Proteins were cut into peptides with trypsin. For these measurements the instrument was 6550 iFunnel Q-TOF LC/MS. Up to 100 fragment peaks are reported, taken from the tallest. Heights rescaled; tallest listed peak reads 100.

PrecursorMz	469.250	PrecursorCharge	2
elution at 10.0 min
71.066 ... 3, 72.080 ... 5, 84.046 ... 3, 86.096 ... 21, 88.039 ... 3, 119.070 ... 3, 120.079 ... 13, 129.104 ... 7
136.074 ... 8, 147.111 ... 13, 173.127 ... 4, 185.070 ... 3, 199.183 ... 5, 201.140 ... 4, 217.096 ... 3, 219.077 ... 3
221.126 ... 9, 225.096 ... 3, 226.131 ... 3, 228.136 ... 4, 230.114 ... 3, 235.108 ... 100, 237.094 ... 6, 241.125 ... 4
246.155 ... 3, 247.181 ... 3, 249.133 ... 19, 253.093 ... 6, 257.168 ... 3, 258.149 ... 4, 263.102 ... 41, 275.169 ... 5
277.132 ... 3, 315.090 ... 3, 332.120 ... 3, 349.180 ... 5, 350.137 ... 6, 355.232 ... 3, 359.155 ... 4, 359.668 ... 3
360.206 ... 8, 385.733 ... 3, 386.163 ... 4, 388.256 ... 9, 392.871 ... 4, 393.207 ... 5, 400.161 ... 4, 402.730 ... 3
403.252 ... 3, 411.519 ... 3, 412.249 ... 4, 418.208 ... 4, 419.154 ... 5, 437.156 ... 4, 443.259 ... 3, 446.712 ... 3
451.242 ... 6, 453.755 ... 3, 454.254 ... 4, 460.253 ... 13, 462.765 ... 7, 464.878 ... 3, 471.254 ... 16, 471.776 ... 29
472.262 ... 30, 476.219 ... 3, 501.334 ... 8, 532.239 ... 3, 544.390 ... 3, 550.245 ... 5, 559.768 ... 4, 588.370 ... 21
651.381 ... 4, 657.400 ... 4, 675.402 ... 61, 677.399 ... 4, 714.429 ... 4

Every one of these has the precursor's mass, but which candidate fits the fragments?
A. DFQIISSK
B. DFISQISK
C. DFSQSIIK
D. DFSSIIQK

Candidate D, DFSSIIQK.

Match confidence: very high
Fragment ions:
m/z 84.046: imm(Q-NH3)
m/z 86.096: imm(L/I)
m/z 88.039: a1
m/z 120.079: imm(F)
m/z 129.104: y1-H2O
m/z 147.111: y1
m/z 235.108: a2
m/z 258.149: y2-NH3
m/z 263.102: b2
m/z 275.169: y2
m/z 332.120: b3-H2O
m/z 350.137: b3
m/z 355.232: internal-IIQ
m/z 388.256: y3
m/z 402.730: y7-H2O++
m/z 419.154: b4-H2O
m/z 460.253: p-H2O++
m/z 501.334: y4
m/z 532.239: b5-H2O
m/z 550.245: b5
m/z 588.370: y5
m/z 657.400: y6-H2O
m/z 675.402: y6